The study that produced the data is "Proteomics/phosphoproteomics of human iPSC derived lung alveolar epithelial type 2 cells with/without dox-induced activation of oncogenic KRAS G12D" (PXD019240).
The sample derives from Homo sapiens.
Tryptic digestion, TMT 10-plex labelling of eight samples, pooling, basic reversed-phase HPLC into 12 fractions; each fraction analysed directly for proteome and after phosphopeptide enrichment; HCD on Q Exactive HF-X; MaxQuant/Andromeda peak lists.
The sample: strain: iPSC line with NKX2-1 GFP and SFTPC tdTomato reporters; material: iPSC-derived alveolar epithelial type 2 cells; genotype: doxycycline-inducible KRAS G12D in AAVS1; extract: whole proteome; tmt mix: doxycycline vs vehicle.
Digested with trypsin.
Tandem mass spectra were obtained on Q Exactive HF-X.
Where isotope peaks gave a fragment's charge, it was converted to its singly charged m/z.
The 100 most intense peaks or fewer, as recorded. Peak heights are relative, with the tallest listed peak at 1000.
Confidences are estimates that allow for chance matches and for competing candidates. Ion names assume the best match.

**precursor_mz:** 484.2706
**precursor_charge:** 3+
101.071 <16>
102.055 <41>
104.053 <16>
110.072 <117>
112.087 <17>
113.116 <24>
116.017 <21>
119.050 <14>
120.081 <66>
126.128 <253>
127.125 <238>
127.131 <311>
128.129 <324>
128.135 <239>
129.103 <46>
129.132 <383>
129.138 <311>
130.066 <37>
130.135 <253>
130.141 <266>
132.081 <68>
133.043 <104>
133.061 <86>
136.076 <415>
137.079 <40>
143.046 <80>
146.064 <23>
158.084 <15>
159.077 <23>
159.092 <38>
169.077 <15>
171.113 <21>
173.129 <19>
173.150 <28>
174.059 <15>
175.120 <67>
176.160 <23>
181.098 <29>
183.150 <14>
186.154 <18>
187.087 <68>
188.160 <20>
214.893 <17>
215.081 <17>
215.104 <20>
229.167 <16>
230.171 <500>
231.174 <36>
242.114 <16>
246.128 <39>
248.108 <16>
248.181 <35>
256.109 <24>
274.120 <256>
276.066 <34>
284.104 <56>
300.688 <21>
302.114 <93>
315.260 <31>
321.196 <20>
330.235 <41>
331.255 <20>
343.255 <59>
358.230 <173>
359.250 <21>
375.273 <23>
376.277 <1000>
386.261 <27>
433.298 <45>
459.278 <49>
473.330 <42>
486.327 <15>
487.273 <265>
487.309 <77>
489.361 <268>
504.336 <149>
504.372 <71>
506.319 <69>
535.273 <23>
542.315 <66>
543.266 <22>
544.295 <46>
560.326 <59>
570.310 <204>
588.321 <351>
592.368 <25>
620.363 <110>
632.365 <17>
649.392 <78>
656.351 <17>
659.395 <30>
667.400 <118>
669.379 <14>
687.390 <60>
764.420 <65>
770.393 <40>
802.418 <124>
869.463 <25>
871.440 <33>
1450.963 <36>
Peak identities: 376.277 y1 +K[TMT6plex] | 489.361 y2 +L | 649.392 y3 +C[Carbamidomethyl] | 764.420 y4 +D | 358.230 b1 +[TMT6plex]-Q | 487.273 b2 +E | 588.321 b3 +T | 687.390 b4 +V | 802.418 b5 +D | 359.250 y1-NH3 | 632.365 y3-NH3 | 570.310 b3-H2O | 669.379 b4-H2O | 330.235 a1 | 459.278 a2 | 560.326 a3 | 659.395 a4 | 215.104 internal-VD | 276.066 internal-DC[Carbamidomethyl] | 101.071 immonium Q | 102.055 immonium E | 133.043 immonium C(cam) | 230.171 tag ion | 126.128 reporter | 127.125 reporter | 127.131 reporter | 128.129 reporter | 128.135 reporter | 129.132 reporter | 129.138 reporter | 130.135 reporter | 130.141 reporter | 231.174 tag ion isotope
Ranking: {"[TMT6plex]-QETVDC[Carbamidomethyl]LK[TMT6plex]": "99%"}
Modified residues: a TMT 6/10/11-plex tag on the N-terminus, carbamidomethylation on C6 and a TMT 6/10/11-plex tag on K8
Chemical formula: C56[13C]8H109N13[15N]2O20S
Error: -0.2 ppm
Share of listed intensity explained: 65%
Bond coverage: 7 of 7
Precursor neutral mass: 1449.790 Da
Stretches of unproven order: none